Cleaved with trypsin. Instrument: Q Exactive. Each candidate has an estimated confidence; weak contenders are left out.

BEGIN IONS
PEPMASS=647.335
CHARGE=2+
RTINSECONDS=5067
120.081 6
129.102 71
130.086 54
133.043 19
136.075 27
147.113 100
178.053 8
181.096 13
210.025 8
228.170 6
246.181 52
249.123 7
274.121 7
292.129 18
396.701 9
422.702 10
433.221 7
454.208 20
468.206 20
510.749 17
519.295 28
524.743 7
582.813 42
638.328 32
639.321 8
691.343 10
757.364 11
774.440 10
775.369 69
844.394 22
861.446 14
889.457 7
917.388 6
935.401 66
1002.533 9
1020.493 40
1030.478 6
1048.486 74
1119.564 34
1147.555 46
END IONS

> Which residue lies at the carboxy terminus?
Residue: lysine (K).

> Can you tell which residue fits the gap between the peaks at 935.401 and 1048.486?
The residue mass of leucine or isoleucine (L/I) is 113.084, which matches the gap of 113.085.

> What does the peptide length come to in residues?
11 residues.

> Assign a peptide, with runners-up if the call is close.
* EFRGLGDC[Carbamidomethyl]LVK, 99%

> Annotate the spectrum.
147.113 -> y1, 1048.486 -> b9, 129.102 -> y1-H2O, 775.369 -> b7, 935.401 -> b8, 130.086 -> y1-NH3, 246.181 -> y2, 1147.555 -> b10, 582.813 -> y10(2+), 1020.493 -> a9, 1119.564 -> a10, 638.328 -> precursor-H2O(2+), 519.295 -> y4, 468.206 -> b8(2+), 133.043 -> immonium C(cam), 861.446 -> y8, 757.364 -> b7-H2O, 691.343 -> y6, 433.221 -> b3, 249.123 -> a2, 524.743 -> b9(2+), 274.121 -> internal C[Carbamidomethyl]L, 1030.478 -> b9-H2O, 228.170 -> y2-H2O, 917.388 -> b8-H2O, 120.081 -> immonium F

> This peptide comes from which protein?
ADP/ATP translocase 2 (SLC25A5, P05141, Homo sapiens), residues 153 to 163 (not unique: other genes encoding it, 1).

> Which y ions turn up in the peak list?
y1, y2, y4, y6, y8 and y10.

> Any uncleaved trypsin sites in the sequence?
missed=1; after R3.